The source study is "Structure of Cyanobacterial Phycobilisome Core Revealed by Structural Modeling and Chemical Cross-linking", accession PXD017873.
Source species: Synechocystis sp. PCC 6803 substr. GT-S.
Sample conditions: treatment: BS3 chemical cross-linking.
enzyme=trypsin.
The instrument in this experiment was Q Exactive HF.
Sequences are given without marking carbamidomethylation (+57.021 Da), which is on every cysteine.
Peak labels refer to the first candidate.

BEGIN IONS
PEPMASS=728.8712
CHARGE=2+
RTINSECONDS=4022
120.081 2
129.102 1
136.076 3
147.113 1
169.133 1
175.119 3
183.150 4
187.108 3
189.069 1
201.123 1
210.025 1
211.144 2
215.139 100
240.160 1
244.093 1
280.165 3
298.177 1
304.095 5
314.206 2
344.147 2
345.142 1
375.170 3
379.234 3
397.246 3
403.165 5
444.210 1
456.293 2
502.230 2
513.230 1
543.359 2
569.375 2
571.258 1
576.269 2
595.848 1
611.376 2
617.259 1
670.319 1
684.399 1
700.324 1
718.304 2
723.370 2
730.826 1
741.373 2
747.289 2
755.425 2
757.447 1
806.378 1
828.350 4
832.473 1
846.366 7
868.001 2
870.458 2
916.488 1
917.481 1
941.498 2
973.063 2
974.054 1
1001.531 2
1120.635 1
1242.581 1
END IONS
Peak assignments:
* 183.15 = internal PI-CO
* 187.11 = internal SV
* 189.07 = b2
* 201.12 = internal IS
* 211.14 = internal PI
* 215.14 = y2
* 280.17 = internal PIS-H2O
* 298.18 = internal PIS
* 304.10 = b3
* 314.21 = y3
* 345.14 = internal DTGA
* 375.17 = a4
* 397.25 = internal PISV
* 403.17 = b4
* 502.23 = b5
* 611.38 = y6
* 617.26 = b6
* 718.30 = b7
* 828.35 = b9-H2O
* 846.37 = b9
Peptide call: GMDVVDTGAPISVPV
How sure: 99%
Chemical formula: C63H105N15O22S
Error: -0.1 ppm
Cleavages seen: 9 of 14
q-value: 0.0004
Protein's organism: Synechocystis sp.
Observed mass: 1455.728 Da
Order taken from the database: G1-M2, G8-A9, P10-S12, P14-V15